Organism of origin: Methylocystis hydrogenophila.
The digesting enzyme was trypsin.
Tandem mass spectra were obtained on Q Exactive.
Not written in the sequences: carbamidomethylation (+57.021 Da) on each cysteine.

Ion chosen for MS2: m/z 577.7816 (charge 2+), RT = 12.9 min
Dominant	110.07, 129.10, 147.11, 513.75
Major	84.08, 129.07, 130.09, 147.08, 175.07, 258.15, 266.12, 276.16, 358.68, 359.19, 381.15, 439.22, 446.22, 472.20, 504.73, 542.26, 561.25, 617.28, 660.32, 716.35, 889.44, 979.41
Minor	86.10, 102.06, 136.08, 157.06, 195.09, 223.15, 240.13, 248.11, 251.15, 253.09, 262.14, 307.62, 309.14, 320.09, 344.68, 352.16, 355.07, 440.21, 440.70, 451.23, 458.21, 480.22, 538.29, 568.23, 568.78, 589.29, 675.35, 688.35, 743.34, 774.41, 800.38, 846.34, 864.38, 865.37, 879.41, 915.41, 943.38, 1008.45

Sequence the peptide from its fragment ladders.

For precursor m/z 577.7816 and charge 2+: neutral mass 1153.549 Da.

Reading from the C-terminal end, the y series starts at water plus a proton (19.018):
y1 147.11: +128.09 = K
y2 276.16: +129.05 = E
y3 439.22: +163.06 = Y
y4 538.29: +99.07 = V
y5 675.35: +137.06 = H
y6 774.41: +99.06 = V
y7 889.44: +115.03 = D
Step from the final y ion to the whole peptide (MH+): 265.12 = a gap, perhaps H + Q

b series read N-terminus first; origin at a proton (1.007):
b 129.07: +128.06 = a gap, perhaps Q, or A + G
b 266.12: +137.05 = H
b 381.15: +115.03 = D
b 480.22: +99.07 = V
b 617.28: +137.06 = H
b 716.35: +99.07 = V
b 879.41: +163.06 = Y
b 1008.45: +129.04 = E
Interval from the last b ion to the full peptide (MH+ less H2O): 128.10 = K

What the steps support is {128.06}HDVHVYEK; they leave the rest open.

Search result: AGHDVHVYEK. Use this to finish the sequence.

128.06 Da is AG, whose residues add up to 128.059.
The peptide's calculated mass is 1153.552 Da.

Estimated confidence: 99%
Matched peaks:
* 110.07 = immonium H
* 147.11 = y1
* 129.10 = y1-18
* 513.75 = y8^2
* 84.08 = immonium K-17
* 889.44 = y7
* 439.22 = y3
* 130.09 = y1-17
* 617.28 = b6
* 542.26 = y9^2
* 716.35 = b7
* 381.15 = b4
* 258.15 = y2-18
* 276.16 = y2
* 266.12 = b3
* 129.07 = b2
* 358.68 = b7^2
* 504.73 = b9^2
* 480.22 = b5
* 774.41 = y6
* 675.35 = y5
* 136.08 = immonium Y
* 440.21 = b8^2
* 102.06 = immonium E
* 538.29 = y4
* 309.14 = b6^2
* 879.41 = b8
* 253.09 = internal HD
* 589.29 = a6
* 568.78 = parent-18^2
* 451.23 = internal DVHV
* 352.16 = internal HDV
* 1008.45 = b9
* 688.35 = a7
* 195.09 = internal GH
* 248.11 = b3-18